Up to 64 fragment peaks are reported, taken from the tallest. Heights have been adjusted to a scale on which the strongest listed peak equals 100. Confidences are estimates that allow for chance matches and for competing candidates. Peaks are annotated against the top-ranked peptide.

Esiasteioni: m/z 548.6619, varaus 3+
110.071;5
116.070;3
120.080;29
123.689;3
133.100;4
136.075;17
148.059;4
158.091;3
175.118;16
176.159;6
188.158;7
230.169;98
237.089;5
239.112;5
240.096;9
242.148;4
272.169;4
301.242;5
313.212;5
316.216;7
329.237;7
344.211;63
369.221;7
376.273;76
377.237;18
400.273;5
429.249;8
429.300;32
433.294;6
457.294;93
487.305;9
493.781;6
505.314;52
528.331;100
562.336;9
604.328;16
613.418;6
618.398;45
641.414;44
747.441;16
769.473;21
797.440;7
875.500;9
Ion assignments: y1 = 376.273, y2 = 505.314, y3 = 618.398, y4 = 747.441, y5 = 875.500, b1 = 344.211, b2 = 457.294, b3 = 528.331, b4 = 641.414, b5 = 769.473, y2-H2O = 487.305, y5-H2O++ = 429.249, a1 = 316.216, a2 = 429.300, a4 = 613.418, int(IQ) = 242.148, intact tag = 230.169
Best candidate: (+229.16)-NIAIQQELEK(+229.16) [0.99]
Mods: a TMT 6/10/11-plex tag on the N-terminus and a TMT 6/10/11-plex tag on K10; Error: -1.3 ppm; Matched intensity: 76%; Backbone bonds with an ion: 9 of 9; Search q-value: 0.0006

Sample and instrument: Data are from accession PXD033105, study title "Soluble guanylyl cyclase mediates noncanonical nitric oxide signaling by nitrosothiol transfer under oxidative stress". Species in the dataset: Mus musculus and Rattus norvegicus. The peptides come from proteins digested with trypsin. MS used: Q Exactive HF.